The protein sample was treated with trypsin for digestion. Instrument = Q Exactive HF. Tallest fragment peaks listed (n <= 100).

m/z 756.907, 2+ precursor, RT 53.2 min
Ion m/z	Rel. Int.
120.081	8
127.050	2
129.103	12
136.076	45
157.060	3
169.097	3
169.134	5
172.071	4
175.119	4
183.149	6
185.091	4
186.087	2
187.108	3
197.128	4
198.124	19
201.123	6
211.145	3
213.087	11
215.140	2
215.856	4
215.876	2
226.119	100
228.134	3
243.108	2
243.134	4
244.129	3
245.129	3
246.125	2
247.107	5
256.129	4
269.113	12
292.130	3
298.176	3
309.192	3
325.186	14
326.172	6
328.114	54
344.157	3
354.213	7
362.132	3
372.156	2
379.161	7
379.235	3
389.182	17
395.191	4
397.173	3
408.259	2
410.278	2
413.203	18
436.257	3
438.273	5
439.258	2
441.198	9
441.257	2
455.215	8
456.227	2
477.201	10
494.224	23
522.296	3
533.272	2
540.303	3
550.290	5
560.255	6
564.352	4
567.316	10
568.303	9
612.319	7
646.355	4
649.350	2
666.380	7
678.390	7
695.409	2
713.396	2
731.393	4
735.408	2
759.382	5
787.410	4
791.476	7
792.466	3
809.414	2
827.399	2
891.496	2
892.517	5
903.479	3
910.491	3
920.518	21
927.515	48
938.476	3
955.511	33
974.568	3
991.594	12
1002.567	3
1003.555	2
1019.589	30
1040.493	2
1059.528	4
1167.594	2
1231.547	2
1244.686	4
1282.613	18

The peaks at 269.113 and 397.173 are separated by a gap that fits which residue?
Difference 128.060, in line with glutamine (Q) (residue mass 128.059).

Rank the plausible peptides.
KGPAPLNLEVPQYS, 99%

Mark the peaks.
136.076,immonium Y
169.097,b2-NH3
226.119,int. GPA
269.113,y2
325.186,int. PLN
326.172,int. EVP
354.213,b4
379.161,y3-H2O
379.235,int. PAPL
389.182,int. PQY
397.173,y3
438.273,int. PLNL
477.201,y4-NH3
494.224,y4
564.352,b6
567.316,int. PLNLE
666.380,int. PLNLEV
678.390,b7
791.476,b8
892.517,a9
920.518,b9
991.594,a10
1002.567,b10-NH3
1019.589,b10
1244.686,b12

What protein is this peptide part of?
Cytochrome b-c1 complex subunit Rieske, mitochondrial (ALT_6878, A0AAN4PND3, Aspergillus lentulus), residues 216 to 229; number of other genes with the same peptide: 3.

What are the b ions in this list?
b4, b6, b7, b8, b9, b10 and b12.

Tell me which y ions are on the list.
y2, y3 and y4.

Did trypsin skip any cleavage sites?
No cut occurred after K1, so the count is 1.